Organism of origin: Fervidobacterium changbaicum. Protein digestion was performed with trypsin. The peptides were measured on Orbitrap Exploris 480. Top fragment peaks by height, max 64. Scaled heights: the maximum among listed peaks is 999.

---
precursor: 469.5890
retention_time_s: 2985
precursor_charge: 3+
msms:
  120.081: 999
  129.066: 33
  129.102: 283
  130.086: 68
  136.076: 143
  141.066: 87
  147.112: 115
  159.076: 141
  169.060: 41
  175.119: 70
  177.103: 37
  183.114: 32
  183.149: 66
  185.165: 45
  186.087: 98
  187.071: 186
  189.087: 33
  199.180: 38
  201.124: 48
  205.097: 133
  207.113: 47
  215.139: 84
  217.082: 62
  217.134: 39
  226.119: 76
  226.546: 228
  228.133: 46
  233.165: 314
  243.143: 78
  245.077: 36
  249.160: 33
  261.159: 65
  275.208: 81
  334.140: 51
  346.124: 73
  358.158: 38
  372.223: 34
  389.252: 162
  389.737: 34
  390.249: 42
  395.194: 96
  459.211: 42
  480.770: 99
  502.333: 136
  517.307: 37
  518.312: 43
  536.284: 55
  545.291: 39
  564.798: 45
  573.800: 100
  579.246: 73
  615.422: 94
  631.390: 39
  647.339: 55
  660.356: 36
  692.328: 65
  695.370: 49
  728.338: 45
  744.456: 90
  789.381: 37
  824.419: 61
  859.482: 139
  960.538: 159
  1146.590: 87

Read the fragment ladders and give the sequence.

The precursor's neutral mass is 1405.745 Da, given m/z 469.5890 and charge 3+.

y series, reading in from the C-terminus, initial value water plus a proton (19.018):
y1 147.112: +128.094 = K
y2 275.208: +128.096 = K
y3 389.252: +114.044 = N
y4 502.333: +113.081 = L/I
y5 615.422: +113.089 = L/I
y6 744.456: +129.034 = E
y7 859.482: +115.026 = D
y8 960.538: +101.056 = T
y10 1146.590: +186.052 = possibly A + D, or E + G
Subtract the last y ion from the whole peptide (MH+): 260.16 = possibly F + L/I

Result: [gap 260.16][gap 186.052]TDELLNKK, incomplete where a mass is shown. Mass does not tell L from I, so L stands for either.

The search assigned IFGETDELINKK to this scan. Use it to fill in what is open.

260.16 = IF (calculated 260.152)
186.052 = GE (calculated 186.064)
The whole peptide comes to 1405.745 Da, against 1405.745 measured.

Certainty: 99%
Explained peaks:
mz,ion
120.081,imm(F)
129.102,y1-H2O
130.086,y1-NH3
147.112,y1
159.076,int. GE-CO
169.060,int. GE-H2O
177.103,int. FG-CO
187.071,int. GE
189.087,int. TD-CO
205.097,int. FG
217.082,int. TD
228.133,int. IN
233.165,a2
243.143,int. NK
245.077,int. DE
261.159,b2
275.208,y2
334.140,int. FGE
346.124,int. ETD
358.158,int. DEL
372.223,y3-NH3
389.252,y3
480.770,y8++
502.333,y4
536.284,y9-H2O++
545.291,y9++
564.798,y10-H2O++
573.800,y10++
615.422,y5
647.339,y11++
744.456,y6
859.482,y7
960.538,y8
1146.590,y10